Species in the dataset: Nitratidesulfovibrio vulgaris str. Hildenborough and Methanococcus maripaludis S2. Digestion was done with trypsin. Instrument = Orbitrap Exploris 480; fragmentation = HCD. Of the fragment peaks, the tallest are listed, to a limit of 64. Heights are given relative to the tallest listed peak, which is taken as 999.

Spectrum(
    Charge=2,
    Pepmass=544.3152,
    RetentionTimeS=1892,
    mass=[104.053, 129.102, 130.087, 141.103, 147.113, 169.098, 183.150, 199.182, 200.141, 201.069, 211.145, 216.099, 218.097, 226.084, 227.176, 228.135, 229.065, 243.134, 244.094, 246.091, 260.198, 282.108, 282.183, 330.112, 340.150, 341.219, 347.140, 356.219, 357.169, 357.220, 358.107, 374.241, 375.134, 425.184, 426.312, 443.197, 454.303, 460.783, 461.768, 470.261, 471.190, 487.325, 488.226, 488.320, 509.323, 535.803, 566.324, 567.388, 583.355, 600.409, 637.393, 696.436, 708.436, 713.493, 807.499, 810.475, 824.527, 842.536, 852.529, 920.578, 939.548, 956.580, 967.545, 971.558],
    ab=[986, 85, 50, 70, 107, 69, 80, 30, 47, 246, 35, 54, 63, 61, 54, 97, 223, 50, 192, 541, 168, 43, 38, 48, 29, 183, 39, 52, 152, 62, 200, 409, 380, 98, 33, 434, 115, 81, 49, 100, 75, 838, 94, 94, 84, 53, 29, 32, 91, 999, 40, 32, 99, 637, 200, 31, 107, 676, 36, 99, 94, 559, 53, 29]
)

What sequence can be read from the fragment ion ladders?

Charge 2+ and m/z 544.3152 put the neutral mass of the precursor at 1086.616 Da.

y ions: C-terminus first, starting mass water plus a proton (19.018):
y1 147.113: +128.095 = K
y2 260.198: +113.085 = L/I
y3 374.241: +114.043 = N
y4 487.325: +113.084 = L/I
y5 600.409: +113.084 = L/I
y6 713.493: +113.084 = L/I
y7 842.536: +129.043 = E
y8 956.580: +114.044 = N
Step from the last y ion to MH+: 131.04 = M

b series (read from the N-terminus; start 1.007, a proton):
b2 246.091: +245.084 = possibly M + N
b3 375.134: +129.043 = E

The matched peptide is MNELILNLK, calculated mass 1086.611 Da. The masses do not tell L from I, so that choice is not read from the ladders.

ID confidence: firm, 99%
Annotation: y1 147.113; y2 260.198; y3 374.241; y4 487.325; y5 600.409; y6 713.493; y7 842.536; y8 956.580; b2 246.091; b3 375.134; y1-18 129.102; y1-17 130.087; y7-18 824.527; y8-17 939.548; b2-17 229.065; b3-17 358.107; b4-17 471.190; a2 218.097; a3 347.140; precursor-17(2+) 535.803; internal LI-28 199.182; internal LN-28 200.141; internal NE-28 216.099; internal NE-18 226.084; internal LI 227.176; internal LN 228.135; internal EL 243.134; internal NE 244.094; internal ILN 341.219; internal ELI 356.219; internal LILN 454.303; internal NELI 470.261; imm. M 104.053
Probably mixed in: APIVAIYLTK/2 at m/z 544.84, with b2 169.098; b3 282.183; y5 637.393; y6 708.436; y7 807.499; y8 920.578